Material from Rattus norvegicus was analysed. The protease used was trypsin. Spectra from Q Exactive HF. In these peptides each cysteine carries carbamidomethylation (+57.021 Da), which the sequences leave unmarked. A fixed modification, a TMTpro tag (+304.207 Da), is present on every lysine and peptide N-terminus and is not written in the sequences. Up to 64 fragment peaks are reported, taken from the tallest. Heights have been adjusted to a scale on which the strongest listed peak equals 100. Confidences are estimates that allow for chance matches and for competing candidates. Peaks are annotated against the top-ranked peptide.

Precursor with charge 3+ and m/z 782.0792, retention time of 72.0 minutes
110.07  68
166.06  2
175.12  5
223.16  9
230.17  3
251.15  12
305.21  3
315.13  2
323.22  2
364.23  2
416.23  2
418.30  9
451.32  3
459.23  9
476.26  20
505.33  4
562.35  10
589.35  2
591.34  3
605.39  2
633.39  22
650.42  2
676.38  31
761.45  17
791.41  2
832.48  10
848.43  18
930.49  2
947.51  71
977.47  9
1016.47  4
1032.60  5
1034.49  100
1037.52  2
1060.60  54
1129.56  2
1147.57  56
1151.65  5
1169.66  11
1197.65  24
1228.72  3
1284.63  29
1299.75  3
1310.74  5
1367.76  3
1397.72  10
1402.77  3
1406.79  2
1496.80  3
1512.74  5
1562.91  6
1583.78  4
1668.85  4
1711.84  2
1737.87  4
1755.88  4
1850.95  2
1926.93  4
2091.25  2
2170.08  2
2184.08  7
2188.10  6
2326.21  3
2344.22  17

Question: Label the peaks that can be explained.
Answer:
ion	m/z
y1 +R	175.12
y4 +PFG	476.26
y5 +I	589.35
y6 +S	676.38
y7 +D	791.41
y8 +G	848.43
y9 +E	977.47
y10 +G	1034.49
y11 +I	1147.57
y12 +H	1284.63
y13 +L	1397.72
y14 +D	1512.74
y15 +A	1583.78
y16 +Q	1711.84
y19 +SGA	1926.93
b1 +L	418.30
b2 +S	505.33
b3 +G	562.35
b4 +A	633.39
b5 +Q	761.45
b6 +A	832.48
b7 +D	947.51
b8 +L	1060.60
b9 +H	1197.65
b10 +I	1310.74
b11 +G	1367.76
b12 +E	1496.80
b14 +GD	1668.85
b15 +S	1755.88
y4-NH3	459.23
y10-H2O	1016.47
y11-H2O	1129.56
b7-NH3	930.49
b15-H2O	1737.87
b16-H2O	1850.95
a4	605.39
a8	1032.60
a9	1169.66
precursor	2344.22
int LH-CO	223.16
int LH	251.15
int QAD	315.13
int LHI	364.23
immonium H	110.07
whole tag	305.21

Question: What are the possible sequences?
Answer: {"LSGAQADLHIGEGDSIPFGR": 0.99}

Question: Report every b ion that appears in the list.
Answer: b1, b2, b3, b4, b5, b6, b7, b8, b9, b10, b11, b12, b14 and b15.

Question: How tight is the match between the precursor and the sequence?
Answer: The calculated m/z comes out at 782.0787, for an error of +0.6 ppm.

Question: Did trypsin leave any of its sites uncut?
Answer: No, none.

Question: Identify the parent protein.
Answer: Persulfide dioxygenase ETHE1, mitochondrial (Ethe1, A6J903), residues 105 to 124.